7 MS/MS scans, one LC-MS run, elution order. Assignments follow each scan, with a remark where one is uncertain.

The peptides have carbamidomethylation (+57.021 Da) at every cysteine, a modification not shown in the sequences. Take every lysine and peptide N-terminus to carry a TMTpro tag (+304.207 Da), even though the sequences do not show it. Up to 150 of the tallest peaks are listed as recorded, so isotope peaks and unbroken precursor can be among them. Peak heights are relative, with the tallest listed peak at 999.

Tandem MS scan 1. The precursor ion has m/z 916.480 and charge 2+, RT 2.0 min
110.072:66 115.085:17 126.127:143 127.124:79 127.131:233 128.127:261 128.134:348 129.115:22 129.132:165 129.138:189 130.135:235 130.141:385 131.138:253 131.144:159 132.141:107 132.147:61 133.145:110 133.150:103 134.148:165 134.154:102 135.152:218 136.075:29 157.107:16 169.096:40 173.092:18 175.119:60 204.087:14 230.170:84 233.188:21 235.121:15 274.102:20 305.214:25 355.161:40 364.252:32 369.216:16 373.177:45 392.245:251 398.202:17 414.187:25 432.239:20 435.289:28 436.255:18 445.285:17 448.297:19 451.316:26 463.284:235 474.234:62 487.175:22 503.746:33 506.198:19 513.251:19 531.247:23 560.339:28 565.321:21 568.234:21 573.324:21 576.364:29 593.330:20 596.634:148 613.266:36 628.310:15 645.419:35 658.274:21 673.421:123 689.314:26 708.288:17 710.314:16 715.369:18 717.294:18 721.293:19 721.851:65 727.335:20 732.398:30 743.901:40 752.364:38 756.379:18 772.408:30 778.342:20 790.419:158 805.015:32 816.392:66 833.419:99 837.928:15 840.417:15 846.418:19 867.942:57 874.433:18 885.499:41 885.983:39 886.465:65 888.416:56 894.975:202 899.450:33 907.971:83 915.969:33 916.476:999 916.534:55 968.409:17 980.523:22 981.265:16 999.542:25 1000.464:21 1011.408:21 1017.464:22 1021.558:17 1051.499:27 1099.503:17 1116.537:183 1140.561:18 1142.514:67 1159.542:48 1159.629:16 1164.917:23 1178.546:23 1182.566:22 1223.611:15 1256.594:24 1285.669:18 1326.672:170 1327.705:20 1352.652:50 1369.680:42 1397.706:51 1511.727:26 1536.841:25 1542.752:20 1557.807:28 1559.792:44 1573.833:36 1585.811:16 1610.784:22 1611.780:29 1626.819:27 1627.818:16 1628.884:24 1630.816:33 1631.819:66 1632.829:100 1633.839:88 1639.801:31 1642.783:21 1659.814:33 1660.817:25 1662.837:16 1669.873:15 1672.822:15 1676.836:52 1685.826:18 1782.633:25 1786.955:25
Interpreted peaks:
175.119  y1 +R
833.419  y8
1159.542  y11 +PND
1369.680  y13 +PL
392.245  b1 +S
463.284  b2 +A
560.339  b3 +P
673.421  b4 +L
999.542  b7 +PND
1285.669  b10 +SQA
157.107  y1-H2O
816.392  y8-NH3
1142.514  y11-NH3
628.310  y12-NH3^2+
1352.652  y13-NH3
364.252  a1
435.289  a2
907.971  precursor-NH3^2+
916.476  precursor^2+
129.115  imm R
305.214  whole tag
126.127  tag reporter
127.124  tag reporter
127.131  tag reporter
128.127  tag reporter
128.134  tag reporter
129.132  tag reporter
129.138  tag reporter
130.135  tag reporter
130.141  tag reporter
131.138  tag reporter
131.144  tag reporter
132.141  tag reporter
132.147  tag reporter
133.145  tag reporter
133.150  tag reporter
134.148  tag reporter
134.154  tag reporter
135.152  tag reporter
Best match: SAPLPNDSQAR(+0.98)SGAR (30%); or other (70%)

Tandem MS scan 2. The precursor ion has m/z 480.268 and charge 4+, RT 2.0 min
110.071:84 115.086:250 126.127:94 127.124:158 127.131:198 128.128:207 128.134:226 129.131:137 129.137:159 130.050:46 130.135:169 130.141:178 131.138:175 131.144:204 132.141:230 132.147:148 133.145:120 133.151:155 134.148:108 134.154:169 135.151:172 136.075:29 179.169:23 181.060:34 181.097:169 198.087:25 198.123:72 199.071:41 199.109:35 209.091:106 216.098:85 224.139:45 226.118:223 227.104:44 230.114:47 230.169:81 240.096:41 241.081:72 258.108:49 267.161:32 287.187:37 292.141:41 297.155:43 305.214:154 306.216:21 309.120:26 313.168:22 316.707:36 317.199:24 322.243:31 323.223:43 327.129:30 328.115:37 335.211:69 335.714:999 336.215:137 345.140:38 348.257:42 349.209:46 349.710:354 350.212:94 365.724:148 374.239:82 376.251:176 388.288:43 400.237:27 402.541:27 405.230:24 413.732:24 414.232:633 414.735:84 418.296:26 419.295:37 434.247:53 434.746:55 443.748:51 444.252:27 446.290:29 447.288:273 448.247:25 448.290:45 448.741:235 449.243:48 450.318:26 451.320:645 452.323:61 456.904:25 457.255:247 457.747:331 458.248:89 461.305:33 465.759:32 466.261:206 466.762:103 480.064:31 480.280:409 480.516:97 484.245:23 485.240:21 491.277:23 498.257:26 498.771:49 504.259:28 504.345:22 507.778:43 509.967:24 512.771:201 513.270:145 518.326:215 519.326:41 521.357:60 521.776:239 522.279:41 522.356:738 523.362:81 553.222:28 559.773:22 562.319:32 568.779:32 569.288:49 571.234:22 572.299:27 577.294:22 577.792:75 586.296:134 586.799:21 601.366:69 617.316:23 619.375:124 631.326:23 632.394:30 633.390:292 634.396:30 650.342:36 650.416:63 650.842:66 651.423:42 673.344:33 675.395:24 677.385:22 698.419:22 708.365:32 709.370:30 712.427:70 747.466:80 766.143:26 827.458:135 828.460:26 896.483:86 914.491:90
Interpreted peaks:
451.320  y1 +K
522.356  y2 +A
650.416  y3 +Q
747.466  y4 +P
374.239  y4^2+
650.342  y9^2+
376.251  b1 +A
447.288  b2 +A
518.326  b3 +A
619.375  b4 +T
827.458  b6 +PE(-18.01)
914.491  b7 +S
504.345  y2-H2O
633.390  y3-NH3
317.199  y3-NH3^2+
365.724  y4-NH3^2+
601.366  b4-H2O
698.419  b5-H2O
896.483  b7-H2O
348.257  a1
419.295  a2
297.155  internal PQA
309.120  internal E(-18.01)SQ-H2O
327.129  internal E(-18.01)SQ
345.140  internal SQE
553.222  internal PE(-18.01)SQE
305.214  whole tag
126.127  tag reporter
127.124  tag reporter
127.131  tag reporter
128.128  tag reporter
128.134  tag reporter
129.131  tag reporter
129.137  tag reporter
130.135  tag reporter
130.141  tag reporter
131.138  tag reporter
131.144  tag reporter
132.141  tag reporter
132.147  tag reporter
133.145  tag reporter
133.151  tag reporter
134.148  tag reporter
134.154  tag reporter
135.151  tag reporter
306.216  whole tag M+1
448.290  b2 M+1
452.323  y1 M+1
519.326  b3 M+1
523.362  y2 M+1
634.396  y3-NH3 M+1
651.423  y3 M+1
828.460  b6 M+1
Best match: AAATPE(-18.01)SQEPQAK (75%); or other (25%)

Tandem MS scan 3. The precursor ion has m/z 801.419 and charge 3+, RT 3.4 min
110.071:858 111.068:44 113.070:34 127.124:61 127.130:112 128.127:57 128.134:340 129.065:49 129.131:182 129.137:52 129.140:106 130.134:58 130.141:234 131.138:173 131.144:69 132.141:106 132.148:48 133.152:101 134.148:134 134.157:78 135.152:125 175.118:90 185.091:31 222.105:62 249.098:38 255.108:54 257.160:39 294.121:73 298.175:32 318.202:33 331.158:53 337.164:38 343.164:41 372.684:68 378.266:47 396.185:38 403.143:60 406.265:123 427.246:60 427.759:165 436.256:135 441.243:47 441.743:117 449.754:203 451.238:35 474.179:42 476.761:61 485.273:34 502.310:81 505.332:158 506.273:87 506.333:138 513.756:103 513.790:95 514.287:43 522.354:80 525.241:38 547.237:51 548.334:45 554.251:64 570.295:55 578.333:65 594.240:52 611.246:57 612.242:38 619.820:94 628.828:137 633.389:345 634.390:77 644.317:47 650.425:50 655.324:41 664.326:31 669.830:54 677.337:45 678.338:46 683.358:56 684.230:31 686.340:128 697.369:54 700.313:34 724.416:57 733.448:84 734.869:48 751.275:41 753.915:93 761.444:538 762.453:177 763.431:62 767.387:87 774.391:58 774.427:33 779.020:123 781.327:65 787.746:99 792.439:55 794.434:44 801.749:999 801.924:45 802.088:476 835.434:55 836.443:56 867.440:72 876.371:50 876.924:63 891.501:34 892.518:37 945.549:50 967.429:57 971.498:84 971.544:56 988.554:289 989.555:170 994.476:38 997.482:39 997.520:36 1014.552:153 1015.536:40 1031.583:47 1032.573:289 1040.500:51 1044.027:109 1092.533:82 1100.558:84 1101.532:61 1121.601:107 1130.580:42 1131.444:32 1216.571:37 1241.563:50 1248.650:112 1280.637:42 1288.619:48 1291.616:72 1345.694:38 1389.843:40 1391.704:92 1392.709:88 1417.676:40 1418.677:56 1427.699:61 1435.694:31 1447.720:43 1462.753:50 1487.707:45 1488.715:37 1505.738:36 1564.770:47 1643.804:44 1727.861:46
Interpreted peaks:
175.118  y1 +R
502.310  y4 +R(+0.98)AV
835.434  y7 +TTM
1031.583  y9 +PV
406.265  b1 +T
505.332  b2 +V
633.389  b3 +Q
761.444  b4 +Q
449.754  b5^2+ +H
485.273  b6^2+ +A
513.790  b7^2+ +G
628.828  b9^2+ +ET
686.340  b10^2+ +D
734.869  b11^2+ +P
257.160  y2-NH3
1014.552  y9-NH3
1487.707  y14-NH3
441.243  b5-NH3^2+
476.761  b6-NH3^2+
619.820  b9-H2O^2+
677.337  b10-H2O^2+
876.924  b14-NH3^2+
378.266  a1
733.448  a4
298.175  internal PVT
403.143  internal GETD
110.071  imm H
127.124  tag reporter
127.130  tag reporter
128.127  tag reporter
128.134  tag reporter
129.131  tag reporter
129.137  tag reporter
129.140  tag reporter
130.134  tag reporter
130.141  tag reporter
131.138  tag reporter
131.144  tag reporter
132.141  tag reporter
132.148  tag reporter
133.152  tag reporter
134.148  tag reporter
134.157  tag reporter
135.152  tag reporter
514.287  b7^2+ M+1
634.390  b3 M+1
762.453  b4 M+1
836.443  y7 M+1
1488.715  y14-NH3 M+1
Best match: TVQQHAGETDPVTTMR(+0.98)AVR (85%); or other (15%)

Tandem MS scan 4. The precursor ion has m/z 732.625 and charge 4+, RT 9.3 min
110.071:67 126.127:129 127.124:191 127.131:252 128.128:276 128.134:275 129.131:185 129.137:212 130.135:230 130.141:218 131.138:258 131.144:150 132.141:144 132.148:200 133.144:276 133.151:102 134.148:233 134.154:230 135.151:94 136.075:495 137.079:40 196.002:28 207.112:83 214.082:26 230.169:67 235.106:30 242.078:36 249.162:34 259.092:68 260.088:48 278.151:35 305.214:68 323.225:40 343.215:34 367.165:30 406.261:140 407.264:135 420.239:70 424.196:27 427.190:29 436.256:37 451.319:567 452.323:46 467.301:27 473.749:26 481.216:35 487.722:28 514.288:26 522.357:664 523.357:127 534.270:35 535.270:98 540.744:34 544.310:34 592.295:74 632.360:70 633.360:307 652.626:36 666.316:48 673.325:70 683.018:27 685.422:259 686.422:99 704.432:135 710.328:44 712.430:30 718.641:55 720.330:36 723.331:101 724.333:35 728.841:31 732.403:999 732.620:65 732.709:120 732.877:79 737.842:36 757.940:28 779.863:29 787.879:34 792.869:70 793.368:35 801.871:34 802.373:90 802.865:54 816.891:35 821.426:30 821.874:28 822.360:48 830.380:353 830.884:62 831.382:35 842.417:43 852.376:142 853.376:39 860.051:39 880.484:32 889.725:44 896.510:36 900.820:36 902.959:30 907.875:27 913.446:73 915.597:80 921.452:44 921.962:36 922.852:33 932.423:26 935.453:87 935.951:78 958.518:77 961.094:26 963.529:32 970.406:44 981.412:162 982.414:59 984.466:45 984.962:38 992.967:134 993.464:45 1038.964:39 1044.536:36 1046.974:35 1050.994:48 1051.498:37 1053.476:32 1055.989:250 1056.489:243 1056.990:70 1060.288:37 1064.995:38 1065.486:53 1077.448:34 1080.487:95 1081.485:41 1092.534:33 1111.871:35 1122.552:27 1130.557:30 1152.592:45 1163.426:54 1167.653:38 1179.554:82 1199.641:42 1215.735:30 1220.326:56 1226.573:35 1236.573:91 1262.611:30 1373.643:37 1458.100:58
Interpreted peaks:
451.319  y1 +K
522.357  y2 +A
685.422  y3 +Y
343.215  y3^2+
420.239  b1 +D
535.270  b2 +D
592.295  b3 +G
723.331  b4 +M
852.376  b5 +E
981.412  b6 +E
1080.487  b7 +V
1179.554  b8 +V
1236.573  b9 +G
1373.643  b10 +H
737.842  b11^2+ +T
801.871  b12^2+ +Q
830.380  b13^2+ +G
935.453  b15^2+ +PL
992.967  b16^2+ +D
1064.995  b18^2+ +GS
728.841  b11-H2O^2+
792.869  b12-H2O^2+
821.874  b13-NH3^2+
984.466  b16-NH3^2+
1055.989  b18-H2O^2+
207.112  internal YA-CO
235.106  internal YA
242.078  internal DGS-H2O
259.092  internal EE
260.088  internal DGS
424.196  internal GHTQ
110.071  imm H
136.075  imm Y
305.214  whole tag
126.127  tag reporter
127.124  tag reporter
127.131  tag reporter
128.128  tag reporter
128.134  tag reporter
129.131  tag reporter
129.137  tag reporter
130.135  tag reporter
130.141  tag reporter
131.138  tag reporter
131.144  tag reporter
132.141  tag reporter
132.148  tag reporter
133.144  tag reporter
133.151  tag reporter
134.148  tag reporter
134.154  tag reporter
135.151  tag reporter
137.079  imm Y M+1
452.323  y1 M+1
523.357  y2 M+1
686.422  y3 M+1
724.333  b4 M+1
793.368  b12-H2O^2+ M+1
802.373  b12^2+ M+1
830.884  b13^2+ M+1
831.382  b13^2+ M+2
853.376  b5 M+1
935.951  b15^2+ M+1
982.414  b6 M+1
984.962  b16-NH3^2+ M+1
993.464  b16^2+ M+1
1056.489  b18-H2O^2+ M+1
1056.990  b18-H2O^2+ M+2
1081.485  b7 M+1
Best match: DDGMEEVVGHTQGPLDGSLYAK via the M+1 peak (99%)

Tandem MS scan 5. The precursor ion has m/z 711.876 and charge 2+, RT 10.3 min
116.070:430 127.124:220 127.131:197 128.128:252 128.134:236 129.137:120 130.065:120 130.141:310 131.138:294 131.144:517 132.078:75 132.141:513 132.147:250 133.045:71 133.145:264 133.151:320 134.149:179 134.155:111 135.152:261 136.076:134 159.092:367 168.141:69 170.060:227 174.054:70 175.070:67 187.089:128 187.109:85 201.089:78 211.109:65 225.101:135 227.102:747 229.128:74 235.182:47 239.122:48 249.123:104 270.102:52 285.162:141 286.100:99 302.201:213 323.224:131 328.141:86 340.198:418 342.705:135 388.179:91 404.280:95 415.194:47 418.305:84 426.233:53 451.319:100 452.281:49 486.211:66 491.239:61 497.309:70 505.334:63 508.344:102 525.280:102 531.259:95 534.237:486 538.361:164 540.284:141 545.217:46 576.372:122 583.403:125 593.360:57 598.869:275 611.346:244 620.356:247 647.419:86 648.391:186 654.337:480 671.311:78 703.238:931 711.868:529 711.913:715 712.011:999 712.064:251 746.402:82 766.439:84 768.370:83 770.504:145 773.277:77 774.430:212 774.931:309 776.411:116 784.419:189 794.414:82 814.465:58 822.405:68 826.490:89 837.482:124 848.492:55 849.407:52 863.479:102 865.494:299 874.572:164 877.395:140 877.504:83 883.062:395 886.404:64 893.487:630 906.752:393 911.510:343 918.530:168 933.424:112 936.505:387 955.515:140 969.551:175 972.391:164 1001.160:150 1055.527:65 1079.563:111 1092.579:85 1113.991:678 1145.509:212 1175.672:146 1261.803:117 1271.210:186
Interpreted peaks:
116.070  y1 +P
404.280  b1 +V
505.334  b2 +T
620.356  b3 +N(+0.98)
794.414  b5 +SS
893.487  b6 +V
1079.563  b7 +W
227.102  y2-H2O
776.411  b5-H2O
865.494  a6
711.868  precursor^2+
159.092  imm W
127.124  tag reporter
127.131  tag reporter
128.128  tag reporter
128.134  tag reporter
129.137  tag reporter
130.141  tag reporter
131.138  tag reporter
131.144  tag reporter
132.141  tag reporter
132.147  tag reporter
133.145  tag reporter
133.151  tag reporter
134.149  tag reporter
134.155  tag reporter
135.152  tag reporter
Best match: VTN(+0.98)SSVWVEP (99%)

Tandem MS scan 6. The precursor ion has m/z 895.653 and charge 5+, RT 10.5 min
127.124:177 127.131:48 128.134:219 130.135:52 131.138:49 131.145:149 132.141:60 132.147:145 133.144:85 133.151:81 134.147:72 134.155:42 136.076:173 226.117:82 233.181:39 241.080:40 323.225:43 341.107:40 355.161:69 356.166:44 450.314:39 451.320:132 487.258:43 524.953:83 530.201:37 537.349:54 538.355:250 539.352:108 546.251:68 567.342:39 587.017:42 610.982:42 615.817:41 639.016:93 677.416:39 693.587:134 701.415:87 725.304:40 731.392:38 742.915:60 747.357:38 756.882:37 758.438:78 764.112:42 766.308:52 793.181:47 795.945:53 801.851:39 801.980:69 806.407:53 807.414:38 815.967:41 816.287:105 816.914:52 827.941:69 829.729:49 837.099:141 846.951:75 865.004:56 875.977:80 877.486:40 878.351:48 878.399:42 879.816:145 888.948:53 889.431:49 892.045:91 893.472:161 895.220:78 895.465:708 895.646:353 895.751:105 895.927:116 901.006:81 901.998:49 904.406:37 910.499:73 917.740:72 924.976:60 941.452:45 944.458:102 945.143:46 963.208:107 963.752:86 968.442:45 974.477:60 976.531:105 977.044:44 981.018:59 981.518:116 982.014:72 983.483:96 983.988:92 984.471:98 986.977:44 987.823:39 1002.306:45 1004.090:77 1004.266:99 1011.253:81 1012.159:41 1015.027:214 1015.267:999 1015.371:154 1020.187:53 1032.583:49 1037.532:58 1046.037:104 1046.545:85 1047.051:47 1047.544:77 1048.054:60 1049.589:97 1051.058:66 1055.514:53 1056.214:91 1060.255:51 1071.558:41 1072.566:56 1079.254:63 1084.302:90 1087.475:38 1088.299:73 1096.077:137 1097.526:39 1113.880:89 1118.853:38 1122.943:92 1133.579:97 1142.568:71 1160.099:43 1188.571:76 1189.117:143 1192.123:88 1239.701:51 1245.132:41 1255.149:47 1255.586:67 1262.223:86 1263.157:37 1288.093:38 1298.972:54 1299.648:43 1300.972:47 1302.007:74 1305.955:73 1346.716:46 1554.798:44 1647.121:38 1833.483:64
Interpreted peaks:
451.320  y1 +K
538.355  y2 +S
701.415  y3 +Y
758.438  y4 +G
1188.571  y8
806.407  y12^2+
983.483  y15^2+ +PQE
567.342  b2 +YV
981.018  b12^2+
1096.077  b14^2+ +MV
1160.099  b15^2+ +Q
974.477  y15-H2O^2+
1037.532  b13-H2O^2+
1245.132  b17-H2O^2+
136.076  imm Y
127.124  tag reporter
127.131  tag reporter
128.134  tag reporter
130.135  tag reporter
131.138  tag reporter
131.145  tag reporter
132.141  tag reporter
132.147  tag reporter
133.144  tag reporter
133.151  tag reporter
134.147  tag reporter
134.155  tag reporter
981.518  b12^2+ M+1
982.014  b12^2+ M+2
983.988  y15^2+ M+1
Best match: YVSSEGTEKEEIMVQGMPQEPVNIEEGDGYSK via the M+2 peak (90%)

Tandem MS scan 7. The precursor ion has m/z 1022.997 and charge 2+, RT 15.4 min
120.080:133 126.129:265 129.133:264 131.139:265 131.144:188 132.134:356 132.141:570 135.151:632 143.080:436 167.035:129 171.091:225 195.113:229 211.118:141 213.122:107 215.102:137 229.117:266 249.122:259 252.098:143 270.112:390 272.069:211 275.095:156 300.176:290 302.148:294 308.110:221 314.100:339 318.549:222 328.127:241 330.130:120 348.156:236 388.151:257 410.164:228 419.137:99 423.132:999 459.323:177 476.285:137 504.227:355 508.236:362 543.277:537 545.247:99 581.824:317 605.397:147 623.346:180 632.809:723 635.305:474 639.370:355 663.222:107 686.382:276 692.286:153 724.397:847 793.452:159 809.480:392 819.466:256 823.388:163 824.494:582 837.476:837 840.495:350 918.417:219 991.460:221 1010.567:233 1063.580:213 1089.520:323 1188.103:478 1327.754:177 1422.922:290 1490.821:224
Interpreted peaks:
476.285  b2 +GN
623.346  b3 +F
724.397  b4 +T
837.476  b5 +L
1063.580  b7 +PE
819.466  b5-H2O
120.080  imm F
126.129  tag reporter
129.133  tag reporter
131.139  tag reporter
131.144  tag reporter
132.134  tag reporter
132.141  tag reporter
135.151  tag reporter
Best match: GNFTLPEVAECFDEI (60%); or other (40%)

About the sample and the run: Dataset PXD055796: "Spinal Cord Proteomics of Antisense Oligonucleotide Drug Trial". The material is from Homo sapiens. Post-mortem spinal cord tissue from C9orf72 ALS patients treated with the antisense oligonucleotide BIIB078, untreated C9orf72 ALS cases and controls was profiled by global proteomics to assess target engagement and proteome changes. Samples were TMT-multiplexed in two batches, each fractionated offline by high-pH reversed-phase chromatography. Experimental condition: run type: fraction series; material: spinal cord tissue; extract: high-pH reversed-phase peptide fraction; fraction: 58. The enzyme used for digestion was trypsin. The instrument in this experiment was Orbitrap Astral; ions were fragmented by HCD.